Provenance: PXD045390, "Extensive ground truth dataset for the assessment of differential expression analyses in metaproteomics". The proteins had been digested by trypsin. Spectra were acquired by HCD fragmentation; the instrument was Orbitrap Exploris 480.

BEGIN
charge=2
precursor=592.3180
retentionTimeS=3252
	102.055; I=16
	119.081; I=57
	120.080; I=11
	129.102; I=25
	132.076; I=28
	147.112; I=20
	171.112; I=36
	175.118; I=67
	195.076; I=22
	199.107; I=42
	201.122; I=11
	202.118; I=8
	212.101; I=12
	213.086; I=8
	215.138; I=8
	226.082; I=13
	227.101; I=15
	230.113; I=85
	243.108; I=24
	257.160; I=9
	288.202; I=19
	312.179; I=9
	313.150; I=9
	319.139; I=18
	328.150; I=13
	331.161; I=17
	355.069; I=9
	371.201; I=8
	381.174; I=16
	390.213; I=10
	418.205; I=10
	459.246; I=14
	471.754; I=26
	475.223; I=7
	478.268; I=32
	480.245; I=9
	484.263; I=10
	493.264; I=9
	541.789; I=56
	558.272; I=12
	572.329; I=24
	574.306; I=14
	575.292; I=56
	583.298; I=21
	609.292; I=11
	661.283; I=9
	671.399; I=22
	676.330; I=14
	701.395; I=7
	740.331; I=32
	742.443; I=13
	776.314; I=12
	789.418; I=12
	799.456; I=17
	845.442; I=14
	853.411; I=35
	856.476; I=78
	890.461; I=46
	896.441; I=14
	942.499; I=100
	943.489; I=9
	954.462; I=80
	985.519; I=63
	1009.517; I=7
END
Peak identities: Imm-E = 102.06; Imm-F = 120.08; a2 = 171.11; y1 = 175.12; b2 = 199.11; y2 = 312.18; b3 = 328.15; y3 = 459.25; y9-H2O 2+ = 484.26; y9 2+ = 493.26; y10 2+ = 541.79; y4 = 572.33; y5 = 671.40; y6 = 742.44; y7 = 799.46; y8 = 856.48; y9 = 985.52; b10 = 1009.52
Candidates, best first:
1. TPEGGAVLFHR, 0.99
Calculated mass: 1182.6146 Da
Mass error: +5.8 ppm
Explained intensity: 33%
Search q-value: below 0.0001
Precursor neutral mass: 1182.621 Da
Stretches of unproven order: none
Probably mixed in: TQTLMEVSM[Oxidation]K, charge 2, m/z 592.29; its peaks: y1 = 147.11; b2 = 230.11; b3 = 331.16; y4 = 480.25; y5 = 609.29; y6 = 740.33; y7 = 853.41; y8 = 954.46